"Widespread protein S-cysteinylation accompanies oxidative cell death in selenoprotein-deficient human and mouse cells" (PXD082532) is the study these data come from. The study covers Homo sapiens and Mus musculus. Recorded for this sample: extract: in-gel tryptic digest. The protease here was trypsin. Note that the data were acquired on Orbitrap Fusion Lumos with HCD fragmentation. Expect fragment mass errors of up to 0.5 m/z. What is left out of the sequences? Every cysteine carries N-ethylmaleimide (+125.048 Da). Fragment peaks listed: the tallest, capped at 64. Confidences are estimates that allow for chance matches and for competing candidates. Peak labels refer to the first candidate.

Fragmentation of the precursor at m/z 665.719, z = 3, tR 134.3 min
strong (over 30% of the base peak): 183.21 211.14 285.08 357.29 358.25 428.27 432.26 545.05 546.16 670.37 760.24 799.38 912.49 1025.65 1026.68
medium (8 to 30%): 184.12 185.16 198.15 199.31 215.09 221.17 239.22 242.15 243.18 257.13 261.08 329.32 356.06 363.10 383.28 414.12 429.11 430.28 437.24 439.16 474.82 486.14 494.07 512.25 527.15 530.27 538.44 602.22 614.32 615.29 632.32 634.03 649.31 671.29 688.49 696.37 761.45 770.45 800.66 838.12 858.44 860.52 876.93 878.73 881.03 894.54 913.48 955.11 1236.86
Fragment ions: {"799.38": "y7+", "357.29": "y3+", "1025.65": "y9+", "428.27": "y4+", "285.08": "b2+", "912.49": "y8+ or y16++", "670.37": "y6+", "1026.68": "y9+ isotope", "432.26": "b3+", "760.24": "b6+", "243.18": "y2-NH3+", "257.13": "a2+", "632.32": "b5+", "414.12": "b3-H2O+", "671.29": "y6+ isotope", "614.32": "b5-H2O+", "429.11": "y4+ isotope", "242.15": "y2-H2O+", "894.54": "y8-H2O+"}
Sequences that fit:
1. [Acetyl]-EIFLSQPILLELEAPLK: 85%
2. none of these: 15%
Modified residues: acetylation on the N-terminus | Monoisotopic mass: 1994.1340 Da | Backbone bonds with an ion: 9 of 16 | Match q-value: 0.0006 | Observed mass: 1994.135 Da | Order taken from the database: E1-I2, L4-S5, P7-I8, L12-E13, P15-K17